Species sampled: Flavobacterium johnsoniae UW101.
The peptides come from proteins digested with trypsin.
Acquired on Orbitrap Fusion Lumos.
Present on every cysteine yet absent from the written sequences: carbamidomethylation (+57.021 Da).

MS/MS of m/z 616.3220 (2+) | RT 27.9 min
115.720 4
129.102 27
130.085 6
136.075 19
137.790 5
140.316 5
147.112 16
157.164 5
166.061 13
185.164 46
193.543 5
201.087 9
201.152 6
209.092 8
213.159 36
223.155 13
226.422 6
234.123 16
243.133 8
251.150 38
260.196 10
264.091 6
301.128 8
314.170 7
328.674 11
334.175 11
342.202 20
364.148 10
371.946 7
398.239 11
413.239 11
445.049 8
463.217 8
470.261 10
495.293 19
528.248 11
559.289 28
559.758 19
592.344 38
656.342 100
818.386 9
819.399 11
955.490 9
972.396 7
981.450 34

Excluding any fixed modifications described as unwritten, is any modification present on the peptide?
Yes, this peptide has oxidation on M10.

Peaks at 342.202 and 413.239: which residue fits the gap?
Peak-to-peak difference 71.037; matches alanine (A), residue mass 71.037.

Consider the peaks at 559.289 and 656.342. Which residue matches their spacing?
Subtraction gives 97.053, which matches the residue mass of proline (P) (97.053).

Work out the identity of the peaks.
[(147.112, "y1 +K"), (559.289, "y5"), (656.342, "y6 +P"), (328.674, "y6(2+)"), (819.399, "y7 +Y"), (213.159, "b2 +VI"), (342.202, "b3 +E"), (413.239, "b4 +A"), (129.102, "y1-H2O"), (130.085, "y1-NH3"), (398.239, "y4-CH4SO"), (495.293, "y5-CH4SO"), (592.344, "y6-CH4SO"), (955.490, "y9-CH4SO"), (185.164, "a2"), (201.087, "internal-EA"), (243.133, "internal-IE"), (314.170, "internal-IEA"), (364.148, "internal-EAY"), (136.075, "Imm-Y")]

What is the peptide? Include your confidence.
VIEAYPPPAM[Oxidation]K (prob. 99%)

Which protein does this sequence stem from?
GTPase Der (der, A5FIR0), residues 368 to 378.

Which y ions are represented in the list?
y1, y5, y6 and y7.

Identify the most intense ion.
Assignment for m/z 656.342: y6, i.e. the last 6 residues (PPPAMK), charge 1+.